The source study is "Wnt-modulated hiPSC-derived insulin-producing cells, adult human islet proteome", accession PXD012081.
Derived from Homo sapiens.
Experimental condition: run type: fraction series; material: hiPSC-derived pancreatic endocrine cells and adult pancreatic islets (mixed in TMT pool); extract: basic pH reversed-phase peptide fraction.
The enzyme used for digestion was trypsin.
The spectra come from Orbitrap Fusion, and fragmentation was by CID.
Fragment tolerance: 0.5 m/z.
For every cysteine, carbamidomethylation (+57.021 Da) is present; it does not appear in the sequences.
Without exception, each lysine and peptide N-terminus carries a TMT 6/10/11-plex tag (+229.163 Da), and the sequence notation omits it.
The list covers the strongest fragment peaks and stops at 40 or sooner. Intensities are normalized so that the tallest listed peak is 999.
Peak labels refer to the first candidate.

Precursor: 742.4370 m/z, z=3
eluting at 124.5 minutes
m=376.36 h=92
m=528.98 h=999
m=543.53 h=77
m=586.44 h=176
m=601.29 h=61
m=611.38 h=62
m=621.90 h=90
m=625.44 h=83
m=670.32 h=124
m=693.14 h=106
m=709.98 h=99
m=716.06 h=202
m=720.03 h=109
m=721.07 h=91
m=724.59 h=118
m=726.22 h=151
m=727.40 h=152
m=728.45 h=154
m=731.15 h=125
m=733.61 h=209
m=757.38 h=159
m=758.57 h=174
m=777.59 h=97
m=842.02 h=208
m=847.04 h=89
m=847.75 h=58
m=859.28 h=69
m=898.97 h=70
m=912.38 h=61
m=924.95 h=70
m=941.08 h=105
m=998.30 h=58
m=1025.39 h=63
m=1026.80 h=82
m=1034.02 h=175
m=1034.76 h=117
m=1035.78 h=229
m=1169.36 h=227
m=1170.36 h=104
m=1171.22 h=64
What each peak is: 376.36 -> y1; 733.61 -> y2; 528.98 -> y4++; 621.90 -> y6++; 693.14 -> y8++; 842.02 -> y11++; 898.97 -> y12++; 543.53 -> b3; 728.45 -> b5; 586.44 -> y5++ or a4
Best candidate: SLIANLAAAN(+0.98)CYKK (0.98)
Modified residues: deamidation on N10; Formula: C91[13C]12H172N21[15N]3O27S; Monoisotopic mass: 2224.2858 Da; Error: +1.5 ppm; Share of listed intensity explained: 39%; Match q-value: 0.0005; Protein match: Adenosine kinase (ADK, P55263); Residues the ladder does not order: S1-L2, A4-N5, A9-N10, C11-Y12